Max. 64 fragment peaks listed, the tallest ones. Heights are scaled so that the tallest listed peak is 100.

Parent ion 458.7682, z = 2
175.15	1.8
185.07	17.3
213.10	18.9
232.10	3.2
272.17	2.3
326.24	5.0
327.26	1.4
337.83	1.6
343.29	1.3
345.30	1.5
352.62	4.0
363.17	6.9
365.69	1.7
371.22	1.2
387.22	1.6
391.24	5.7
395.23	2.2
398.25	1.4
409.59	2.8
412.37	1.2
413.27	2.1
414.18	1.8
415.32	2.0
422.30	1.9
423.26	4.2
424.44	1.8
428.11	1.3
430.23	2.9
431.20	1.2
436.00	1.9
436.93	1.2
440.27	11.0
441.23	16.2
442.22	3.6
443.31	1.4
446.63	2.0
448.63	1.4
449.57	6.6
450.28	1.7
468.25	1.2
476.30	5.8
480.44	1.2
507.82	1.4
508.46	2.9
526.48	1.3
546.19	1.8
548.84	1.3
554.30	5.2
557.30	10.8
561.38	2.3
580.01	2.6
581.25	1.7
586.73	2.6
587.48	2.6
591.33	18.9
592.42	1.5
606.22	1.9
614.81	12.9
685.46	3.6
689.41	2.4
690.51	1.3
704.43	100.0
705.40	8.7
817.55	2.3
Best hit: VILDLMGR
Est. probability: 99%
Modified residues: none
Precursor mass error: +0.7 ppm
Explained intensity: 64%
Cleavages seen: 6 of 7
Observed mass: 915.522 Da
Annotated peaks:
185.07  a2
213.10  b2
232.10  y2
326.24  b3
363.17  y3
413.27  a4
423.26  b4-H2O
441.23  b4
442.22  b4 13C
476.30  y4
554.30  b5
591.33  y5
592.42  y5 13C
685.46  b6
704.43  y6
705.40  y6 13C
817.55  y7

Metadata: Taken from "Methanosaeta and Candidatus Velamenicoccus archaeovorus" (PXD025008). Recorded for this sample: run type: fraction series; organism: Methanosaeta and Candidatus Velamenicoccus archaeovorus (enrichment culture); material: cells; medium: methanogenic medium with limonene as carbon source; extract: 10 000 S pellet (10kS cells); fraction: gel slice 02. Cleavage enzyme: trypsin. Note that the data were acquired on LTQ Orbitrap Velos with CID fragmentation. Fragment m/z values are accurate only to about 0.5.